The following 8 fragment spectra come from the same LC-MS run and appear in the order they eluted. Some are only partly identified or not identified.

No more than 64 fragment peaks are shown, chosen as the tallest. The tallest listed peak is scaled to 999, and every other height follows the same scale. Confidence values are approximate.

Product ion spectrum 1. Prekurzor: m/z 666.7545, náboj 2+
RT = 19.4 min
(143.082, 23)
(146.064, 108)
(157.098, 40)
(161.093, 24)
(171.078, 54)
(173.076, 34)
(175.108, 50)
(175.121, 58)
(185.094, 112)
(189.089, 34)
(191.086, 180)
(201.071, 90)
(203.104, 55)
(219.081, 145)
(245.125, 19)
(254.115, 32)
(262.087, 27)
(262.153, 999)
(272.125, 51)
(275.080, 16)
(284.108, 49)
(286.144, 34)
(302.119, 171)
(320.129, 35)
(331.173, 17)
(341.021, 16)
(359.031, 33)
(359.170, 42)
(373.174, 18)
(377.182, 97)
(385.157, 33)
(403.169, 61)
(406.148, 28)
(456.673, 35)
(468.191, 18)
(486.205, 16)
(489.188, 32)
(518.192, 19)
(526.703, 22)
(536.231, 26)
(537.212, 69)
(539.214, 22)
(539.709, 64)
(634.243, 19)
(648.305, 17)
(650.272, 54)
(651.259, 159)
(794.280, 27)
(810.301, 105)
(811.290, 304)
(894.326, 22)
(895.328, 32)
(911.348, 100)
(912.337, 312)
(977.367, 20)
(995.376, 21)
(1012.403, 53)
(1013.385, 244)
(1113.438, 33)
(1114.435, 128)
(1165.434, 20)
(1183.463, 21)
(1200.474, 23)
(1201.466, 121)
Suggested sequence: MSTTTC[+57.0215]NC[+57.0215]N[+0.9840]SR
Probability correct: 99%
Calculated mass: 1331.4904 Da; Cleavages seen: 10 of 10; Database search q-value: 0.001; Stretches of unproven order: none
Annotated peaks:
| m/z | ion |
|---|---|
| 161.093 | int ST-28 |
| 171.078 | int ST-18 |
| 175.108 | int TT-28 |
| 175.121 | y1 |
| 185.094 | int TT-18 |
| 189.089 | int ST |
| 191.086 | a2 |
| 201.071 | b2-18 |
| 203.104 | int TT |
| 219.081 | b2 |
| 245.125 | y2-17 |
| 262.087 | int TC[+57.0215] |
| 262.153 | y2 |
| 302.119 | b3-18 |
| 320.129 | b3 |
| 359.170 | y3-18 |
| 377.182 | y3 |
| 403.169 | b4-18 |
| 406.148 | y6^2 |
| 456.673 | y7^2 |
| 537.212 | y4 |
| 651.259 | y5 |
| 811.290 | y6 |
| 894.326 | y7-18 |
| 912.337 | y7 |
| 995.376 | y8-18 |
| 1013.385 | y8 |
| 1114.435 | y9 |
| 1183.463 | y10-18 |
| 1201.466 | y10 |

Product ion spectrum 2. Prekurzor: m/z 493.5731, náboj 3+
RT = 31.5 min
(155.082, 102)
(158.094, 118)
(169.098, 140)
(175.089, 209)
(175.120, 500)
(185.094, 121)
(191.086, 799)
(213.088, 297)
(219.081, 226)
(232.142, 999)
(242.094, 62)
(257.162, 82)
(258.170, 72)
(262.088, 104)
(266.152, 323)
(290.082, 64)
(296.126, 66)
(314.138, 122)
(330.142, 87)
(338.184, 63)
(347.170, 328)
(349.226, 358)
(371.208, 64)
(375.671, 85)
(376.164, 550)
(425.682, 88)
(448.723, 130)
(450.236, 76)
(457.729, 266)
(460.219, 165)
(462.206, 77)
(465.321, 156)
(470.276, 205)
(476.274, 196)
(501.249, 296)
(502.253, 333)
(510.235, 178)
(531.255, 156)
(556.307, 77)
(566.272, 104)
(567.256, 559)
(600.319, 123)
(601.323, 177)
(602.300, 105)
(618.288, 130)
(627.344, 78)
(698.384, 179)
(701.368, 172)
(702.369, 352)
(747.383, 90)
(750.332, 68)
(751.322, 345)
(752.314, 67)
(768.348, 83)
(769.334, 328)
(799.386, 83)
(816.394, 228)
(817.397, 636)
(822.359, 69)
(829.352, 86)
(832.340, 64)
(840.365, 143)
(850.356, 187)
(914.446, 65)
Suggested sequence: DRVVYGGNSAD[-18.0106]STR
Probability correct: 15%
Runners-up: DRVVYGGNSADST[-18.0106]R (10%); DRVVYGGNSADS[-18.0106]TR (10%)
Too few site-determining ions to place the modification firmly.
Annotated peaks (top candidate):
| m/z | ion |
|---|---|
| 158.094 | y1-17 |
| 175.120 | y1 |
| 371.208 | b3 |
| 460.219 | y4 |
| 470.276 | b4 |
| 501.249 | b10-18^2 |
| 531.255 | y5 |
| 618.288 | y6 |
| 747.383 | b7 |
| 829.352 | y9-17 |

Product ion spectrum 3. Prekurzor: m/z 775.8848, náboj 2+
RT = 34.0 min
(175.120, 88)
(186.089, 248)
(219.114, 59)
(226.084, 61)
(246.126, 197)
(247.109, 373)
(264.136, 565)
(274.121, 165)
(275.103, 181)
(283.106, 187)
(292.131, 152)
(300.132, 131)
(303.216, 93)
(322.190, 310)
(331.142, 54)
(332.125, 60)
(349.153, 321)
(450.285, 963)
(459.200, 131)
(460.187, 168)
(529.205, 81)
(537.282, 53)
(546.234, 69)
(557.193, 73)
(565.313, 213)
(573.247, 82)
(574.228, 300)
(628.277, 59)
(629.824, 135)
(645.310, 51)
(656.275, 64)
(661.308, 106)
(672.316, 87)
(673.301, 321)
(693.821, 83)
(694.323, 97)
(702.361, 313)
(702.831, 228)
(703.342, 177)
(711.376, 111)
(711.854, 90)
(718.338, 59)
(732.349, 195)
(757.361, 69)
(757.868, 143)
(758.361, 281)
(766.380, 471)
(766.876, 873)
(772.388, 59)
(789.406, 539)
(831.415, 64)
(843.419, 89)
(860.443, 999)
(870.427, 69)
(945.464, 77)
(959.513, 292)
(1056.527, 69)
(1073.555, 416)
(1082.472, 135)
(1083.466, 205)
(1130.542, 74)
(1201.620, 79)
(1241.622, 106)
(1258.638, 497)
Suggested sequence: QYGQNVASHDFRK selected as M+1
Probability correct: 99%
Calculated mass: 1548.7433 Da; Cleavages seen: 9 of 12; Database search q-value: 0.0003; Stretches of unproven order: Q1-Y2, S8-H9, R12-K13
Annotated peaks:
| m/z | ion |
|---|---|
| 186.089 | int GQ |
| 264.136 | a2 |
| 274.121 | b2-18 |
| 275.103 | b2-17 |
| 292.131 | b2 |
| 300.132 | int GQN |
| 303.216 | y2 |
| 331.142 | b3-18 |
| 332.125 | b3-17 |
| 349.153 | b3 |
| 450.285 | y3 |
| 459.200 | b4-18 |
| 460.187 | b4-17 |
| 537.282 | y9^2 |
| 565.313 | y4 |
| 573.247 | b5-18 |
| 574.228 | b5-17 |
| 629.824 | y11^2 |
| 672.316 | b6-18 |
| 673.301 | b6-17 |
| 693.821 | b12-17^2 |
| 694.323 | b12-17^2+i |
| 766.380 | parent-18^2 |
| 766.876 | parent-17^2 |
| 789.406 | y6 |
| 843.419 | y7-17 |
| 860.443 | y7 |
| 959.513 | y8 |
| 1056.527 | y9-17 |
| 1073.555 | y9 |
| 1082.472 | b10-18 |
| 1083.466 | b10-17 |
| 1201.620 | y10 |
| 1241.622 | y11-17 |
| 1258.638 | y11 |

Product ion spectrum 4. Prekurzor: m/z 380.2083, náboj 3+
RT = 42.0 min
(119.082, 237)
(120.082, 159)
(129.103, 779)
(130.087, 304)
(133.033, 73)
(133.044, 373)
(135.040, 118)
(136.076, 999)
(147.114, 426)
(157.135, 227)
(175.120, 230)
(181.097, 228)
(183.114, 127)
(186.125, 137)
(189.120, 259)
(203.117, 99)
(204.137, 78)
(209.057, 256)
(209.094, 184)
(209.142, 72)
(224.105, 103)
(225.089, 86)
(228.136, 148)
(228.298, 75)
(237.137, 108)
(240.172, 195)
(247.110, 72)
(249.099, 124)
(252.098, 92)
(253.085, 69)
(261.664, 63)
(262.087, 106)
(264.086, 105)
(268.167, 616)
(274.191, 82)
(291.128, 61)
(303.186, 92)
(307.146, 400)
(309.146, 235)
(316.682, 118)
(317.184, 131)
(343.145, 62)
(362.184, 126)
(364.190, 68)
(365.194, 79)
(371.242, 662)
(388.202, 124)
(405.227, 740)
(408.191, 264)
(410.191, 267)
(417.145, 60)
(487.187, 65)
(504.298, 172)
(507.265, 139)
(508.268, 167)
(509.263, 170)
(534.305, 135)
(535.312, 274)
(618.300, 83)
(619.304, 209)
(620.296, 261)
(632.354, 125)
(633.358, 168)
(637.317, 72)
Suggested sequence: [+26.0157]-IQHVQVTC[+57.0215]K
Probability correct: 85%
Calculated mass: 1137.5965 Da; Cleavages seen: 7 of 8; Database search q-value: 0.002; Stretches of unproven order: I1-Q2
Annotated peaks:
| m/z | ion |
|---|---|
| 129.103 | y1-18 |
| 130.087 | y1-17 |
| 133.044 | imm. C(cam) |
| 147.114 | y1 |
| 203.117 | b3^2 |
| 240.172 | a2 |
| 268.167 | b2 |
| 307.146 | y2 |
| 316.682 | b5^2 |
| 365.194 | int QHV |
| 388.202 | b3-17 |
| 405.227 | b3 |
| 408.191 | y3 |
| 504.298 | b4 |
| 507.265 | y4 |
| 618.300 | y5-17 |
| 632.354 | b5 |

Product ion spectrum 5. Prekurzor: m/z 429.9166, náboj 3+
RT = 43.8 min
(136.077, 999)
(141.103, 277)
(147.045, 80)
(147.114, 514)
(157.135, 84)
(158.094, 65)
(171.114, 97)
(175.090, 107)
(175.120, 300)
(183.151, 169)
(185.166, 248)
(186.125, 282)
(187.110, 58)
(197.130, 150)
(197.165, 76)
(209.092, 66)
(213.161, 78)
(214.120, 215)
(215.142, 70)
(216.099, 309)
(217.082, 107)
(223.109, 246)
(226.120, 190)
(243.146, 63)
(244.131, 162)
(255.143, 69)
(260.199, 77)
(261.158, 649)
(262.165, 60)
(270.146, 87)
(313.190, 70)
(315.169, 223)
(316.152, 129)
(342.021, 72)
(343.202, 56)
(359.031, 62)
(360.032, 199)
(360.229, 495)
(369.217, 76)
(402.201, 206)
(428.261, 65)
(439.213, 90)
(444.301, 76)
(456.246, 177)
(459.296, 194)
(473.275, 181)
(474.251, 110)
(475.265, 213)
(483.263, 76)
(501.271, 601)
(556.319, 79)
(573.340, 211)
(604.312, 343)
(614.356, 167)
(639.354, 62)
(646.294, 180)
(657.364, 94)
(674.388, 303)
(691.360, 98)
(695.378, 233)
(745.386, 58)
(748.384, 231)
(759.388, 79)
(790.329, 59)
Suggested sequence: K[+57.0215]SEVITNVVNK
Probability correct: 65%
Runners-up: [+57.0215]-KSEVITNVVNK (20%)
Too few site-determining ions to place the modification firmly.
Annotated peaks (top candidate):
| m/z | ion |
|---|---|
| 147.114 | y1 |
| 243.146 | y2-18 |
| 244.131 | y2-17 |
| 261.158 | y2 |
| 313.190 | int NVV |
| 315.169 | int TNV |
| 316.152 | int SEV |
| 343.202 | y3-17 |
| 360.229 | y3 |
| 402.201 | b3 |
| 456.246 | b8-17^2 |
| 459.296 | y4 |
| 473.275 | a4 |
| 483.263 | b4-18 |
| 501.271 | b4 |
| 556.319 | y5-17 |
| 573.340 | y5 |
| 614.356 | b5 |
| 657.364 | y6-17 |
| 674.388 | y6 |

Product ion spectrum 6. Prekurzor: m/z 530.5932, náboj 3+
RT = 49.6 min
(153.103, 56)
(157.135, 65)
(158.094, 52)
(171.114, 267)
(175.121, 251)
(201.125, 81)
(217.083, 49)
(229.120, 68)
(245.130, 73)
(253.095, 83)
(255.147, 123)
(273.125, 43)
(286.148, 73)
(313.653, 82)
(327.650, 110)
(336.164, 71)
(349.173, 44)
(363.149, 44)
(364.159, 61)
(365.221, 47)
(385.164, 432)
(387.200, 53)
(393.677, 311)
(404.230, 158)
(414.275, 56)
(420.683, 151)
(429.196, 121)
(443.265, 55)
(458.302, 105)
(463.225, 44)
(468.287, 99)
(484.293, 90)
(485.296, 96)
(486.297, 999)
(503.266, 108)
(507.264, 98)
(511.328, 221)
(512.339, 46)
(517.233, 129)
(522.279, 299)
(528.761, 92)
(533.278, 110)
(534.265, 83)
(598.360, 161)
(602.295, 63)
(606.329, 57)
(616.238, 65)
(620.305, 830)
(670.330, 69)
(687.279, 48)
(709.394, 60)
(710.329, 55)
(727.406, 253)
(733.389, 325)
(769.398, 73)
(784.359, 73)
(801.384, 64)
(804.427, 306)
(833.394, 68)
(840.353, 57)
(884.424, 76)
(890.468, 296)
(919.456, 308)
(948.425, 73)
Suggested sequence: [+43.0058]-KNTFHDAISETQR
Probability correct: 80%
Annotated peaks:
| m/z | ion |
|---|---|
| 158.094 | y1-17 |
| 175.121 | y1 |
| 201.125 | int IS |
| 217.083 | int SE |
| 253.095 | int HD |
| 286.148 | b2 |
| 327.650 | b5-17^2 |
| 336.164 | b5^2 |
| 385.164 | b6-17^2 |
| 387.200 | b3 |
| 393.677 | b6^2 |
| 404.230 | y3 |
| 420.683 | b7-17^2 |
| 429.196 | b7^2 |
| 517.233 | b4-17 |
| 528.761 | y9^2 |
| 533.278 | y4 |
| 534.265 | b4 |
| 602.295 | y10^2 |
| 620.305 | y5 |
| 733.389 | y6 |
| 804.427 | y7 |
| 840.353 | b7-17 |
| 919.456 | y8 |

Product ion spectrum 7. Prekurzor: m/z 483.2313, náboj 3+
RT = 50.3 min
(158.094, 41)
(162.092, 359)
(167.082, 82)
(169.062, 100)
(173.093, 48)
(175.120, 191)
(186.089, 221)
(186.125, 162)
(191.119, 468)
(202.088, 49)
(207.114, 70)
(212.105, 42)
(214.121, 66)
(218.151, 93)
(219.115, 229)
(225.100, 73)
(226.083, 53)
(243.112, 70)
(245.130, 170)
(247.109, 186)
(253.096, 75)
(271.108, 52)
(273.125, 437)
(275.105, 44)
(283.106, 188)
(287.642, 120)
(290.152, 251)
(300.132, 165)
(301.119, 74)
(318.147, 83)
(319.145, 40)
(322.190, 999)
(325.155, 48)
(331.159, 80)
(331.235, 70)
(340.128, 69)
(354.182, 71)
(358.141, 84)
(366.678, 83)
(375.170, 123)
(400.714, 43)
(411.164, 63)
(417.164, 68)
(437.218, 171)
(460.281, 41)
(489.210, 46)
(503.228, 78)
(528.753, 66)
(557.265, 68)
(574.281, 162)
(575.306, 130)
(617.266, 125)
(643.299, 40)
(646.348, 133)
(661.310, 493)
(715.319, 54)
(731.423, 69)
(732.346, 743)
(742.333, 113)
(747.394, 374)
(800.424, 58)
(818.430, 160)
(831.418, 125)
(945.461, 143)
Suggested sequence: [+26.0157]-QYGQNVASHDFR
Probability correct: 85%
Calculated mass: 1446.6640 Da; Cleavages seen: 10 of 11; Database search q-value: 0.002; Stretches of unproven order: Q1-Y2
Annotated peaks:
| m/z | ion |
|---|---|
| 158.094 | y1-17 |
| 175.120 | y1 |
| 186.089 | int GQ |
| 186.125 | int NV-28 |
| 214.121 | int NV |
| 219.115 | y3^2 |
| 225.100 | int SH |
| 243.112 | int QN |
| 253.096 | int HD |
| 287.642 | y4^2 |
| 290.152 | a2 |
| 300.132 | int GQN |
| 301.119 | b2-17 |
| 318.147 | b2 |
| 322.190 | y2 |
| 331.159 | y5^2 |
| 340.128 | int SHD |
| 358.141 | b3-17 |
| 366.678 | y6^2 |
| 375.170 | b3 |
| 411.164 | int ASHD |
| 437.218 | y3 |
| 503.228 | b4 |
| 528.753 | y9-17^2 |
| 557.265 | y10-17^2 |
| 574.281 | y4 |
| 617.266 | b5 |
| 643.299 | y5-18 |
| 661.310 | y5 |
| 715.319 | y6-17 |
| 732.346 | y6 |
| 831.418 | y7 |
| 945.461 | y8 |

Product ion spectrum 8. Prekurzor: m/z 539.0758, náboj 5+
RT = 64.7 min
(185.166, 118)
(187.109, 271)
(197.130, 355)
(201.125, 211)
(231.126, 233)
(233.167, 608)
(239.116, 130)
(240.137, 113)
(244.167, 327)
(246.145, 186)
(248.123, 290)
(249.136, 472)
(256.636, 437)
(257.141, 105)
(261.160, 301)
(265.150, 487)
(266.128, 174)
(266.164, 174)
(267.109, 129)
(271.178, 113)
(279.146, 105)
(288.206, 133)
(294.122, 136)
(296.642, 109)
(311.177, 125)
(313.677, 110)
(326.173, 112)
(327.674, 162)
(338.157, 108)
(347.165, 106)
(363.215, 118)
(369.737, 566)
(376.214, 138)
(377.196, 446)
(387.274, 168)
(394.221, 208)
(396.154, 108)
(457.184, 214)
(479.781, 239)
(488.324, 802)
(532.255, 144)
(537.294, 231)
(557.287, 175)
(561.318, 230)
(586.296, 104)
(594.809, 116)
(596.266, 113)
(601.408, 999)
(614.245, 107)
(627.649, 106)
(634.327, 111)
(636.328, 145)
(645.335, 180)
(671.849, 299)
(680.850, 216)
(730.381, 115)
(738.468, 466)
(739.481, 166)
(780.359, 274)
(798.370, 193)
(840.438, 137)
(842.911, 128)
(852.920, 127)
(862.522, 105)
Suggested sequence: unknown

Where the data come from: Species sampled: Bombyx mori. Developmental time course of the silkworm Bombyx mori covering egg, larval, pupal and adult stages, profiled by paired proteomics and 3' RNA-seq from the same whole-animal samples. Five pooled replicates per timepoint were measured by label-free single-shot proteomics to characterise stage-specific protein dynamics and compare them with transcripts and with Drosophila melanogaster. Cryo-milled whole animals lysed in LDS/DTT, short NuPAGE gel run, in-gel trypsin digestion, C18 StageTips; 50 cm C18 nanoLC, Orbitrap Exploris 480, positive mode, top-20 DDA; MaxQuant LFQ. Experimental condition: material: whole animal; time: egg, freshly laid (white); stage: egg. Digestion: trypsin. For these measurements the instrument was Orbitrap Exploris 480 and fragmentation was done by HCD.